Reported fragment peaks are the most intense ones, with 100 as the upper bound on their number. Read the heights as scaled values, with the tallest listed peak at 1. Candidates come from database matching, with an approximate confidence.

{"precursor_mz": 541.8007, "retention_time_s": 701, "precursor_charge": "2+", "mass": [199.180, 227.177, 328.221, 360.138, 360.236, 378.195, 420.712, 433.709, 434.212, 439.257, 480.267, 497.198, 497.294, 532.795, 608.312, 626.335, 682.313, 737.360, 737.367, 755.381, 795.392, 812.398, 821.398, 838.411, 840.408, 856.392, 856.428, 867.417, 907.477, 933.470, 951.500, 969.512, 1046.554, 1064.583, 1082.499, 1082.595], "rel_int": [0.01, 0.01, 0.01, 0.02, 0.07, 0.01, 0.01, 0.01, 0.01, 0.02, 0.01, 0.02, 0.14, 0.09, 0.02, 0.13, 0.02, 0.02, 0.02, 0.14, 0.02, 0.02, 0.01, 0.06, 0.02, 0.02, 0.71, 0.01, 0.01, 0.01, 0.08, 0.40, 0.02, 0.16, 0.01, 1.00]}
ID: ILTEEHGKR
Confidence: very high, 99%
Calculated monoisotopic mass: 1081.5880 Da
Mass error: -1.1 ppm
Intensity explained: 88%
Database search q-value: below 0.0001
Protein: Low-affinity zinc transport protein (CCNA_00323, A0A0H3C3B1)
Taxon: Caulobacter vibrioides
Precursor neutral mass: 1081.587 Da
Residues the ladder does not order: G7-R9
Annotation: 199.180 (a2), 227.177 (b2), 328.221 (b3), 360.138 (int TEE), 360.236 (y3), 378.195 (y6++), 439.257 (b4-H2O), 480.267 (y4-NH3), 497.198 (int TEEH), 497.294 (y4), 532.795 (precursor-H2O++), 626.335 (y5), 737.367 (y6-H2O), 755.381 (y6), 838.411 (y7-H2O), 856.428 (y7), 951.500 (y8-H2O), 969.512 (y8), 1082.595 (precursor)

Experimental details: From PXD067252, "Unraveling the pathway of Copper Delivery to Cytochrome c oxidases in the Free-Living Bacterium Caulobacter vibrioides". Sample organism: Caulobacter vibrioides NA1000. Experimental condition: strain: NA1000; material: whole cells. The sample was digested using trypsin. Acquisition was done on timsTOF Pro.